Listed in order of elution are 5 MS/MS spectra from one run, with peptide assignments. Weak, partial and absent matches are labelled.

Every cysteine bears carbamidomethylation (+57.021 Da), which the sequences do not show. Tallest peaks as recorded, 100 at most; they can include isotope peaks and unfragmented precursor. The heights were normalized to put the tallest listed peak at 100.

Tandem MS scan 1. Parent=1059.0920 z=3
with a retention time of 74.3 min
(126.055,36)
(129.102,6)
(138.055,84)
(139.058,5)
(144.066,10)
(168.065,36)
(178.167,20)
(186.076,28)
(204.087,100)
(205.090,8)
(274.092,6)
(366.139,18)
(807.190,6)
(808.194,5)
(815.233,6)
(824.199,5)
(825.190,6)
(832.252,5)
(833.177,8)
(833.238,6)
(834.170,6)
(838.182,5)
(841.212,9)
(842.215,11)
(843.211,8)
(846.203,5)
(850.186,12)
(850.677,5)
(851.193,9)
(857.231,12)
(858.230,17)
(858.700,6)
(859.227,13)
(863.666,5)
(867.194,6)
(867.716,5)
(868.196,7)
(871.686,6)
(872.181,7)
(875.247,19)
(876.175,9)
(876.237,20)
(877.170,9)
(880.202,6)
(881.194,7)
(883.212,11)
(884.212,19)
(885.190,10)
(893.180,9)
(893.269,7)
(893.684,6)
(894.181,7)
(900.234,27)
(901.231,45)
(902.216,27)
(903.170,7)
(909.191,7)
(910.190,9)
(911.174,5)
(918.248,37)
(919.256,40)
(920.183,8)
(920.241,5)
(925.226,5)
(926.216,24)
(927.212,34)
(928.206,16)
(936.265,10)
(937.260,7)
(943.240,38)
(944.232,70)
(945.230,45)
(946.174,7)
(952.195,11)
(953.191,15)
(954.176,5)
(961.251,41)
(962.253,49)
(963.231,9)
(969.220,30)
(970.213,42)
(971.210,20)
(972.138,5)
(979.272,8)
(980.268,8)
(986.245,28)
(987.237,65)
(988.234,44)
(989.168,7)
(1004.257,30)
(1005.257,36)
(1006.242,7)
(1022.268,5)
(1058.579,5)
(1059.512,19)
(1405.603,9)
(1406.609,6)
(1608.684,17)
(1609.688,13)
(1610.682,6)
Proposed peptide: no peptide assigned
Observed mass: 3174.254 Da

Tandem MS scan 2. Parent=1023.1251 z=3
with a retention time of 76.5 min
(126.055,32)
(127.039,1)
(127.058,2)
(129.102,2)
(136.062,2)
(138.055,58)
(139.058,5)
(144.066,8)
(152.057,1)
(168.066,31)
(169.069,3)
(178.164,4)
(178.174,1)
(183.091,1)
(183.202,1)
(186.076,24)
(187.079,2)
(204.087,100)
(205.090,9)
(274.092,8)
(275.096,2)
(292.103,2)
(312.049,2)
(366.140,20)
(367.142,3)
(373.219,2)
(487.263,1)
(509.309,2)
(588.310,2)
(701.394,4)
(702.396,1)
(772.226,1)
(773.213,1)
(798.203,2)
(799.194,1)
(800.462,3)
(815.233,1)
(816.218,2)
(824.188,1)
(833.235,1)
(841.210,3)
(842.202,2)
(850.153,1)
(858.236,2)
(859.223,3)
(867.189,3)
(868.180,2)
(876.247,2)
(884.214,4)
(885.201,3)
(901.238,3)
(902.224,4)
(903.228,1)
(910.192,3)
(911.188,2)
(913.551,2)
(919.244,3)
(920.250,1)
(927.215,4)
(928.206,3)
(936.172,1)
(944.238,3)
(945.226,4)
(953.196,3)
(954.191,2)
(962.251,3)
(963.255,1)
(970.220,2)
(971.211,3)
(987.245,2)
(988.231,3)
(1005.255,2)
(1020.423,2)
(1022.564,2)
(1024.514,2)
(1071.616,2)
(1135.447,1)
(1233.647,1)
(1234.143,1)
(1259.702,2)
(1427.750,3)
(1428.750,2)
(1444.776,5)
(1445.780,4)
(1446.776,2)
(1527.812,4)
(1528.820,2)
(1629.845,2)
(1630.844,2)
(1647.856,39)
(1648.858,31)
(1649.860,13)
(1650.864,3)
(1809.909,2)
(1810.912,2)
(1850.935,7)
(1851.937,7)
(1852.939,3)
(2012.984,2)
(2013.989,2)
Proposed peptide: ANSTGTLVITNPTR with an N-glycan of about 1623 Da, composition not settled (prob. 0.90)
Observed mass: 3066.353 Da
Explained peaks:
mz,ion
204.087,HexNAc
138.055,HexNAc fragment
1647.856,Y1
168.066,HexNAc-2H2O
1648.858,Y1 iso1
186.076,HexNAc-H2O
366.140,HexHexNAc
1649.860,Y1 iso2
205.090,HexNAc iso1
144.066,HexNAc fragment
1851.937,Y2 iso1
1850.935,Y2
1444.776,Y0
139.058,HexNAc fragment iso1
1445.780,Y0 iso1
701.394,y6
1852.939,Y2 iso2
1650.864,Y1 iso3
367.142,HexHexNAc iso1
169.069,HexNAc-2H2O iso1
800.462,y7
187.079,HexNAc-H2O iso1
588.310,y5
2012.984,Y3
2013.989,Y3 iso1
373.219,y3
1071.616,y10
913.551,y8
1259.702,y12
1446.776,Y0 iso2
487.263,y4
702.396,y6 iso1

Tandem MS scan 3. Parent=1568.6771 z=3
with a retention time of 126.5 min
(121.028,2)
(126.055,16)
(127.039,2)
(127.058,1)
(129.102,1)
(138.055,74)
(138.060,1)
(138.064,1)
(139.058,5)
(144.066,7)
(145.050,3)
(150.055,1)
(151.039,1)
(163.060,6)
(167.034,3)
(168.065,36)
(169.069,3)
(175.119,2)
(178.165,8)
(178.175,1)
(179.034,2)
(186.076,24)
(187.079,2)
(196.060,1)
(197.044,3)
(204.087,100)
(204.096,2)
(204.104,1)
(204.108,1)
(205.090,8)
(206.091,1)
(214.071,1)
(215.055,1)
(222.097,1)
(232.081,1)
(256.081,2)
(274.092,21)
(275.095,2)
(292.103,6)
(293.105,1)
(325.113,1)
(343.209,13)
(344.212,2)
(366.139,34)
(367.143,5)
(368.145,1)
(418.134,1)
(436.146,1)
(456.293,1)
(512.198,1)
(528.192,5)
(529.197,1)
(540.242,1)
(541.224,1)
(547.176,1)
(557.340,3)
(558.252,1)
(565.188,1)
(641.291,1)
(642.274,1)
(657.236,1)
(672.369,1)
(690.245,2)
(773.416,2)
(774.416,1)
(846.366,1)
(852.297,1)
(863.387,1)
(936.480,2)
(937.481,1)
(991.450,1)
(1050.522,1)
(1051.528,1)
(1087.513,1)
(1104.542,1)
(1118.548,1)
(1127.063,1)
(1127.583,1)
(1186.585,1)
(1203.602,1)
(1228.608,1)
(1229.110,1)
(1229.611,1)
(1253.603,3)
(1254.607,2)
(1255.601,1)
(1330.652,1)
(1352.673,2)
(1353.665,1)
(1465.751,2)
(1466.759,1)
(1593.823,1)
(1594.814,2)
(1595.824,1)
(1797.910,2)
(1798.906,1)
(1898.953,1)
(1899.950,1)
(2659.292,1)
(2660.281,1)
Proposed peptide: ESGANVTGFQLVNYTDTIPAR, glycosylated (about 2450 Da of glycan, composition uncertain), taking the precursor as the M+1 isotope peak (prob. 0.90)
Observed mass: 4703.009 Da
Explained peaks:
mz,ion
204.087,HexNAc
138.055,HexNAc fragment
168.065,HexNAc-2H2O
366.139,HexHexNAc
186.076,HexNAc-H2O
274.092,NeuAc-H2O
343.209,y3
144.066,HexNAc fragment
292.103,NeuAc
367.143,HexHexNAc iso1
139.058,HexNAc fragment iso1
528.192,Hex2HexNAc
169.069,HexNAc-2H2O iso1
557.340,y5
773.416,y7
275.095,NeuAc-H2O iso1
936.480,y8
187.079,HexNAc-H2O iso1
344.212,y3 iso1
1594.814,y14
175.119,y1
1050.522,y9
672.369,y6
512.198,HexHexNAcFuc
558.252,b6
1229.110,Y1++ iso1
937.481,y8 iso1
540.242,b6-H2O
1228.608,Y1++
2660.281,Y2 iso1
1203.602,b12
456.293,y4
2659.292,Y2
293.105,NeuAc iso1
1229.611,Y1++ iso2
368.145,HexHexNAc iso2
774.416,y7 iso1
1595.824,y14 iso1
1051.528,y9 iso1
529.197,Hex2HexNAc iso1

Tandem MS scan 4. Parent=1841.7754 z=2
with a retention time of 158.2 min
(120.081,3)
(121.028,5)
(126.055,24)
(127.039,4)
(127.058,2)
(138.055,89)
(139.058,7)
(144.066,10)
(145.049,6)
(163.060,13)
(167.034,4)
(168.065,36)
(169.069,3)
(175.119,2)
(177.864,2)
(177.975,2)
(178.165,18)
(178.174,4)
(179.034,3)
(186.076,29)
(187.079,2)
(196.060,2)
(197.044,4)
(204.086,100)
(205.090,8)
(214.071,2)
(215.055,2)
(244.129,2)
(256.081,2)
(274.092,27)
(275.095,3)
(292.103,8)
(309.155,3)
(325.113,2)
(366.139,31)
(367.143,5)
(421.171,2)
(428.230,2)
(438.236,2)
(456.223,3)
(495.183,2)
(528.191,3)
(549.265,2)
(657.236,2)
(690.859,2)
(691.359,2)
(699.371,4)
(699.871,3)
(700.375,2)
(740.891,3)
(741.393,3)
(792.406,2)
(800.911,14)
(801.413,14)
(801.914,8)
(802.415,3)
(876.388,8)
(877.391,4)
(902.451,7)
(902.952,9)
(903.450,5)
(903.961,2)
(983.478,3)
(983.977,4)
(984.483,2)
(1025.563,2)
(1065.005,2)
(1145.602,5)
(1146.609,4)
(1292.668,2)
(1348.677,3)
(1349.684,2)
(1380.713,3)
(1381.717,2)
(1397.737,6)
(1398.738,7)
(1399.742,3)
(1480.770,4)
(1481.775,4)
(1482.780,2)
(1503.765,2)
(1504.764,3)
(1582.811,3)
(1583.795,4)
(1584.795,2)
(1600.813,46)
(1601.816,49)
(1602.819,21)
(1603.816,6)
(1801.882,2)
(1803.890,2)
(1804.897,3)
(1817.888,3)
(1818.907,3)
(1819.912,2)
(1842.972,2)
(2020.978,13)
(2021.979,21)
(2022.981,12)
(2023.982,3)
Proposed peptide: SAFDPPNFPICLLGNR, glycosylated (about 1865 Da of glycan, composition uncertain) (prob. 0.90)
Observed mass: 3681.536 Da
Explained peaks:
mz,ion
204.086,HexNAc
138.055,HexNAc fragment
168.065,HexNAc-2H2O
366.139,HexHexNAc
186.076,HexNAc-H2O
2021.979,Y1 iso1
2020.978,Y1
2022.981,Y1 iso2
144.066,HexNAc fragment
205.090,HexNAc iso1
876.388,b8
1398.738,y12 iso1
139.058,HexNAc fragment iso1
1397.737,y12
367.143,HexHexNAc iso1
877.391,b8 iso1
699.371,y12++
2023.982,Y1 iso3
699.871,y12++ iso1
1380.713,y12-NH3
1818.907,Y0 iso1
309.155,internal PPN
1399.742,y12 iso2
528.191,Hex2HexNAc
169.069,HexNAc-2H2O iso1
1817.888,Y0
120.081,F immonium
456.223,internal PPNF
187.079,HexNAc-H2O iso1
690.859,y12-NH3++
1381.717,y12-NH3 iso1
700.375,y12++ iso2
421.171,b4
175.119,y1
1819.912,Y0 iso2
691.359,y12-NH3++ iso1

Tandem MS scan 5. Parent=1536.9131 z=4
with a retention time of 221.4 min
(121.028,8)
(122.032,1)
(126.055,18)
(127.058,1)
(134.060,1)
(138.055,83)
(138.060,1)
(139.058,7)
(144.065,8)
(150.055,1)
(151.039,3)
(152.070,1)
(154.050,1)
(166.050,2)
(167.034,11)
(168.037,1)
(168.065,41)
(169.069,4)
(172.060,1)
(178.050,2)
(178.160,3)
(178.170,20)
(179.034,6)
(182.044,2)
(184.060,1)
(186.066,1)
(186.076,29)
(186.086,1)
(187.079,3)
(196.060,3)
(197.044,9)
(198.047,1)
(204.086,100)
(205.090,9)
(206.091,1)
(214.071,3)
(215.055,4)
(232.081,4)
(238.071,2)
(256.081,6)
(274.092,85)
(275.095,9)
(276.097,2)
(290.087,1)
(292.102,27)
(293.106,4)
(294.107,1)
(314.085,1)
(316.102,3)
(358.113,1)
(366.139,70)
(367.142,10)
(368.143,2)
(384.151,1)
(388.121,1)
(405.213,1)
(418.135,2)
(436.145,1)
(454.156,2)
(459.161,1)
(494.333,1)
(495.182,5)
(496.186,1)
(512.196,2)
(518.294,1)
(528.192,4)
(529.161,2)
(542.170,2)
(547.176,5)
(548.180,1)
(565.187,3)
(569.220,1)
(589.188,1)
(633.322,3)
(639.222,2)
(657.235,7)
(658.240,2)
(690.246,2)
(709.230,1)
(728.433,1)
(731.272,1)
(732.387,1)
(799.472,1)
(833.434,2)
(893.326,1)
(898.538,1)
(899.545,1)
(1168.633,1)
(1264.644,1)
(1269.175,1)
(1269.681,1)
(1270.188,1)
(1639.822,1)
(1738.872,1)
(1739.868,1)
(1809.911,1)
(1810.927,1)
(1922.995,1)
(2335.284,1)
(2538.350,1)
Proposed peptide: unassigned
Observed mass: 6143.623 Da

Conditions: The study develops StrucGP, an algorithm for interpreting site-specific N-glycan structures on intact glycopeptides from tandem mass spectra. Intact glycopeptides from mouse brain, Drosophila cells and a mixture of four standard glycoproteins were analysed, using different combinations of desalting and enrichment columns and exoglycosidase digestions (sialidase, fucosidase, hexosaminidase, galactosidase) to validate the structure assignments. Recorded for this sample: organism: Mus musculus; material: brain; treatment: untreated; extract: C18 desalting, MAX then HILIC glycopeptide enrichment. Peptides were generated by digestion with trypsin. Mass spectrometer Orbitrap Fusion Lumos, fragmentation HCD.